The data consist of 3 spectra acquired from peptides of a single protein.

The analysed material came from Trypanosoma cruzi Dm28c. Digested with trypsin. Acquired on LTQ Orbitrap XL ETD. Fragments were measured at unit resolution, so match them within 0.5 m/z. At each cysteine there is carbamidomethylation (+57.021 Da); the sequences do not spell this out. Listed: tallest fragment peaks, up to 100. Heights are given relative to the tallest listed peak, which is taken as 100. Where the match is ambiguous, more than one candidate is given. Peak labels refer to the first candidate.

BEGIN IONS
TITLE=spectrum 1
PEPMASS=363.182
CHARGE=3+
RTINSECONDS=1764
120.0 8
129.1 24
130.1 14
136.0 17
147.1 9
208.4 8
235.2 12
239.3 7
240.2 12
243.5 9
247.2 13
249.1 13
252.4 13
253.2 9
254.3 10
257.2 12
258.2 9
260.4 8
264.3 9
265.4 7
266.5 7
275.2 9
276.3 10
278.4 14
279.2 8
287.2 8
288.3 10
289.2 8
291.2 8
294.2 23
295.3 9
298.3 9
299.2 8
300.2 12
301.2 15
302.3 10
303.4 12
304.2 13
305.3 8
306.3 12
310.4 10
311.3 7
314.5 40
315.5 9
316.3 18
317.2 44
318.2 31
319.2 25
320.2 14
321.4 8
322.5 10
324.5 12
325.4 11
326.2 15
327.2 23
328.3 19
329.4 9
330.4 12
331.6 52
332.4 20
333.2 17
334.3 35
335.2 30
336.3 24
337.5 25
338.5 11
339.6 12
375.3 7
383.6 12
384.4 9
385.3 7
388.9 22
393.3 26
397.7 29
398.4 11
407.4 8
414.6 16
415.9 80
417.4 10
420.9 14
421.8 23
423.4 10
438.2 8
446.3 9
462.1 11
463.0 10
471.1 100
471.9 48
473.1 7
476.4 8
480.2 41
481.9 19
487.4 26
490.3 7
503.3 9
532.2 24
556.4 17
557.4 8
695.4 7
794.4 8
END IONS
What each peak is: 120.0 [imm. F], 136.0 [imm. Y], 147.1 [y1], 294.2 [y2], 375.3 [y3-H2O], 393.3 [y3], 397.7 [b6^2], 415.9 [y6^2], 471.1 [b7^2], 480.2 [y7^2], 532.2 [b4], 556.4 [y4], 695.4 [b5], 794.4 [b6]
Likeliest peptide: [Acetyl]-SQHHYVFK
Certainty: almost certain
Other candidates: -

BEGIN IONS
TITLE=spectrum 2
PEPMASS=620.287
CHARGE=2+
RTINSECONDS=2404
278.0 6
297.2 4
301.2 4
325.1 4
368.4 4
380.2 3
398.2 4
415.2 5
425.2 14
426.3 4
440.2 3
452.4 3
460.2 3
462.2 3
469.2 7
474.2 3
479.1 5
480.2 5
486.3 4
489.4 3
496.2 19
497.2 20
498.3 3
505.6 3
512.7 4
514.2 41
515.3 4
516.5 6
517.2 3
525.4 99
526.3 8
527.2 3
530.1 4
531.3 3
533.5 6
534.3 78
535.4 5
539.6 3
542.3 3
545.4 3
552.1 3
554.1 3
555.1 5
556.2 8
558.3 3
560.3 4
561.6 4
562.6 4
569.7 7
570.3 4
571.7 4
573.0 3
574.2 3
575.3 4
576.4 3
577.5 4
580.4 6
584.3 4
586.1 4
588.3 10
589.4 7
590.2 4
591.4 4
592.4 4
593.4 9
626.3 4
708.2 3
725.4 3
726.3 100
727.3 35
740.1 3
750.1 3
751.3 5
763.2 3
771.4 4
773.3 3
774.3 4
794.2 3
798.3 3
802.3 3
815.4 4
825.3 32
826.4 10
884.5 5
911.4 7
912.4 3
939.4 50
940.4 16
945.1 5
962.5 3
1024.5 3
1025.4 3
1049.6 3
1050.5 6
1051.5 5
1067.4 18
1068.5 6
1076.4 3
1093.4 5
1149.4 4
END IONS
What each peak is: 278.0 [y2], 301.2 [b3], 398.2 [b4-NH3], 415.2 [b4], 425.2 [y3], 426.3 [y3 iso1], 479.1 [y4-NH3], 496.2 [y4], 497.2 [b5-NH3], 498.3 [b5-NH3 iso1], 514.2 [b5], 515.3 [b5 iso1], 525.4 [y9-H2O^2], 534.3 [y9^2], 593.4 [y5-H2O], 726.3 [y6], 727.3 [y6 iso1], 798.3 [b8-NH3], 815.4 [b8], 825.3 [y7], 826.4 [y7 iso1], 939.4 [y8], 940.4 [y8 iso1], 1067.4 [y9], 1068.5 [y9 iso1], 1076.4 [b10-NH3], 1093.4 [b10]
Likeliest peptide: TAQNVDDAFMK
Certainty: almost certain
Other candidates: -

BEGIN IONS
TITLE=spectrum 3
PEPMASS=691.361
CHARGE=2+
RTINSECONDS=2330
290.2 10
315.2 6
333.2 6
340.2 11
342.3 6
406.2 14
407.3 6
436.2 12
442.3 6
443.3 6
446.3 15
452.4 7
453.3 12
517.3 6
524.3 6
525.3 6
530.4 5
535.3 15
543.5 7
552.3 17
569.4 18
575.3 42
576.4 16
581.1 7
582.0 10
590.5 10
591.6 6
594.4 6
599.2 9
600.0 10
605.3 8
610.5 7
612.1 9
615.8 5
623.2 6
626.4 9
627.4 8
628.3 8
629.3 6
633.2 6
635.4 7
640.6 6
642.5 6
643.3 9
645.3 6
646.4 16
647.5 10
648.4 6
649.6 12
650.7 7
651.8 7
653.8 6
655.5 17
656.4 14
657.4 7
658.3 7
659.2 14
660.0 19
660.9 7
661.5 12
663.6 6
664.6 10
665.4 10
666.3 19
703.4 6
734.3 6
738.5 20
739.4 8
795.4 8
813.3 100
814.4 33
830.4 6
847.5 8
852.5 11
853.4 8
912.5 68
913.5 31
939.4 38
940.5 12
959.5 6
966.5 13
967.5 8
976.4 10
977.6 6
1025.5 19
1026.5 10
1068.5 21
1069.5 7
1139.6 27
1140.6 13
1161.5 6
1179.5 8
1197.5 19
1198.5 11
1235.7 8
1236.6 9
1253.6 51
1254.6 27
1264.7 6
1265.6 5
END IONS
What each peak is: 340.2 [b3-NH3], 406.2 [y4], 442.3 [a4], 452.4 [b4-H2O], 453.3 [b4-NH3], 517.3 [y5-H2O], 535.3 [y5], 552.3 [b5-NH3], 569.4 [b5], 666.3 [y6], 795.4 [y7-H2O], 813.3 [y7], 814.4 [y7 iso1], 830.4 [b7-NH3], 847.5 [b7], 912.5 [y8], 913.5 [y8 iso1], 959.5 [b8-NH3], 976.4 [b8], 1025.5 [y9], 1026.5 [y9 iso1], 1139.6 [y10], 1140.6 [y10 iso1], 1236.6 [y11-NH3], 1253.6 [y11], 1254.6 [y11 iso1]
Likeliest peptide: KNNLVFMETSAK
Certainty: almost certain
Other candidates: -

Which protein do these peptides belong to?
Ras-related protein rab-2a (TCDM_14336, V5BBM5).

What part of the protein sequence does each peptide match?
SQHHYVFK (2-9), KNNLVFMETSAK (141-152), TAQNVDDAFMK (153-163).

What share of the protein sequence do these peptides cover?
The peptides include 31 of the 207 residues of the protein (15%).